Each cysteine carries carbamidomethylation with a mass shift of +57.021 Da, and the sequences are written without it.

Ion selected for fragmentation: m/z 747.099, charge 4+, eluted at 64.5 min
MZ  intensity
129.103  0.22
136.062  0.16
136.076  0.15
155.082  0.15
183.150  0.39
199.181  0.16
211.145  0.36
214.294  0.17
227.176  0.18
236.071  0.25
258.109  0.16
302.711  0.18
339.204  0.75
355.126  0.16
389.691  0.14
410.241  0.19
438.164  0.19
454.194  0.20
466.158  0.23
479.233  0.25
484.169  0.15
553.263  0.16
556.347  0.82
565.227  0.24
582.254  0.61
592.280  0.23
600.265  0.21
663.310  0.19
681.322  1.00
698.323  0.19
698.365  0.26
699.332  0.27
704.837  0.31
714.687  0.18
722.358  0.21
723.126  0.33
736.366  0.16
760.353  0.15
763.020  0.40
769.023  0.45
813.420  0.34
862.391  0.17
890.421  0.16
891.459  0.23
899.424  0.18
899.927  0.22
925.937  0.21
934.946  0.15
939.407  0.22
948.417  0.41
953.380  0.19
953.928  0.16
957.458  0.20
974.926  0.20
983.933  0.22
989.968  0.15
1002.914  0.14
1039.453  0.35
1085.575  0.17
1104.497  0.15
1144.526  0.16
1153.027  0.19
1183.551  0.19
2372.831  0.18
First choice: [Gln->pyro-Glu]-QENGAVVPLQAGDGEEGPAPEPHS[Phospho]PPSKK
Chance of being right: 90%
Modified residues: cyclisation to pyroglutamate on the N-terminus and phosphorylation on S24; Molecular formula: C125H194N35O48P; Explained intensity: 62%; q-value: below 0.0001; Taxon: Homo sapiens; Measured neutral mass: 2984.367 Da
Labelled peaks: 556.347: y5, 957.458: y8, 479.233: y8^2, 1183.551: y10, 592.280: y10^2, 704.837: y13^2, 862.391: y16^2, 948.417: y18^2, 983.933: y19^2, 1104.497: y21^2, 1153.027: y22^2, 769.023: y22^3, 355.126: b3, 582.254: b6, 681.322: b7, 891.459: b9, 129.103: y1-H2O, 1085.575: y10-H3PO4, 899.424: y18-H3PO4^2, 939.407: y18-H2O^2, 934.946: y19-H3PO4^2, 974.926: y19-H2O^2, 1039.453: y20-NH3^2, 1144.526: y22-NH3^2, 466.158: b5-NH3, 565.227: b6-NH3, 663.310: b7-H2O, 155.082: internal GP, 183.150: internal PL-CO, 211.145: internal PL, 339.204: internal PLQ, 410.241: internal PLQA, 899.927: y18-H3PO4^2 iso1

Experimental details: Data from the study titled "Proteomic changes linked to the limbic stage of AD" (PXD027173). Derived from Homo sapiens. Cryostat sections lysed in SDS/DTT, alkylated, ethanol precipitated; lysines chemically acetylated with NAS-d3 for global/acetylome, or Fe(III)-IMAC phosphopeptide enrichment; tryptic digestion; nanoLC C18 on Q Exactive HF-X, top20 or top15 DDA. Sample details: material: brain tissue, perirhinal cortex; clinical group: Alzheimer's disease (Braak stage III-IV); extract: Fe(III)-IMAC phosphopeptide enrichment. The peptides result from digestion with trypsin. Fragmentation used: HCD.